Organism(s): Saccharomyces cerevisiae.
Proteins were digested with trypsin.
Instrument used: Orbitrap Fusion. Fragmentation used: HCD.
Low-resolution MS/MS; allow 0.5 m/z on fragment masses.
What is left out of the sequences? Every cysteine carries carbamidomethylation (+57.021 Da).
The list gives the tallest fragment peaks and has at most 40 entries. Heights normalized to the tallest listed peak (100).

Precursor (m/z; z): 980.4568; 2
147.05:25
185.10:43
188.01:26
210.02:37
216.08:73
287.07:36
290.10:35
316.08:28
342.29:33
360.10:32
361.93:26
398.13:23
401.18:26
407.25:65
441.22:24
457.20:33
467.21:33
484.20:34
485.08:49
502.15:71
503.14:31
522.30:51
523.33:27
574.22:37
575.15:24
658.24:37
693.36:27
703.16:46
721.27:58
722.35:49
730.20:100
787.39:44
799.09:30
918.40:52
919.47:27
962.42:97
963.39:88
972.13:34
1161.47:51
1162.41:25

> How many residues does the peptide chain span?
19 residues in total.

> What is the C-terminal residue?
Arginine, R.

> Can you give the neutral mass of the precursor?
Multiplying (m/z − 1.00728) by 2 gives a neutral mass of 1958.899 Da.

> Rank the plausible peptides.
NTGQTPSLGSVMESNNSAR(+10) (confidence 99%)

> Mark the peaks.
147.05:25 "none"
185.10:43 "y1"
188.01:26 "a2"
210.02:37 "none"
216.08:73 "b2"
287.07:36 "none"
290.10:35 "none"
316.08:28 "none"
342.29:33 "none"
360.10:32 "none"
361.93:26 "none"
398.13:23 "none"
401.18:26 "b4"
407.25:65 "none"
441.22:24 "none"
457.20:33 "y4"
467.21:33 "none"
484.20:34 "b5-H2O"
485.08:49 "b5-NH3"
502.15:71 "b5"
503.14:31 "b5 M+1"
522.30:51 "none"
523.33:27 "none"
574.22:37 "none"
575.15:24 "none"
658.24:37 "y6"
693.36:27 "none"
703.16:46 "none"
721.27:58 "none"
722.35:49 "none"
730.20:100 "none"
787.39:44 "y7"
799.09:30 "none"
918.40:52 "y8"
919.47:27 "y8 M+1"
962.42:97 "none"
963.39:88 "none"
972.13:34 "none"
1161.47:51 "y11"
1162.41:25 "y11 M+1"